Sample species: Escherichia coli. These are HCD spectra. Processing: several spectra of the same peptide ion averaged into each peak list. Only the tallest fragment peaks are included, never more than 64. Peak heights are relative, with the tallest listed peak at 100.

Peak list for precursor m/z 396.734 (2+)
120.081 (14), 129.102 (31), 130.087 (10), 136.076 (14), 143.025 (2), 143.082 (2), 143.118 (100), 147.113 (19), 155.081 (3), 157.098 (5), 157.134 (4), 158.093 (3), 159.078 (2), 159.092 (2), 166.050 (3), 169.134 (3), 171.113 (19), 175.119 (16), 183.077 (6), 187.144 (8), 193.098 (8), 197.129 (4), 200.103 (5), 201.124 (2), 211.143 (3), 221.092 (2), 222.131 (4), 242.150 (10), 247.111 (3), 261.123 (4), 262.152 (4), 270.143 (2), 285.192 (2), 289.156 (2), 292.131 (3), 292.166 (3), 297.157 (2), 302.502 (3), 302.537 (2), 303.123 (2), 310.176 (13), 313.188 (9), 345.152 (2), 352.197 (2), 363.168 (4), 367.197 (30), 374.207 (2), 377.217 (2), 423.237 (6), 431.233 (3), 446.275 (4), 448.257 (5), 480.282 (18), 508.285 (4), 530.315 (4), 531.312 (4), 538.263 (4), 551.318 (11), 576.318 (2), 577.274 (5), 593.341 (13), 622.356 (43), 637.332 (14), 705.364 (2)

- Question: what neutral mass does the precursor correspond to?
  Neutral mass = 2 × (m/z − 1.00728) = 791.453 Da.

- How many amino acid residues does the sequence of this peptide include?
  Its length is 8 residues.

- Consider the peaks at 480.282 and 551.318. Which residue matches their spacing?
  Peak-to-peak difference 71.036; matches alanine (A), residue mass 71.037.

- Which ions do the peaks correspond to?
  - 147.113: y(1)
- 310.176: y(2)
- 367.197: y(3)
- 480.282: y(4)
- 551.318: y(5)
- 622.356: y(6)
- 171.113: b(2)
- 242.150: b(3)
- 313.188: b(4)
- 129.102: y(1)-H2O
- 130.087: y(1)-NH3
- 292.166: y(2)-H2O
- 143.118: a(2)
- 285.192: a(4)
- 143.082: AA internal
- 193.098: GY-CO internal
- 221.092: GY internal
- 136.076: immonium Y

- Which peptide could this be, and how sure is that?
  #1 GIAAIGYK (prob. 0.99)

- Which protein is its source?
  Membrane protein insertase YidC (yidC, P25714), residues 282 to 289.

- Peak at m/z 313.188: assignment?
  m/z 313.188 is identified as b(4), representing the first 4 residues (GIAA), charge 1+.

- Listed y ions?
  y1, y2, y3, y4, y5 and y6.

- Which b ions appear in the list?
  b2, b3 and b4.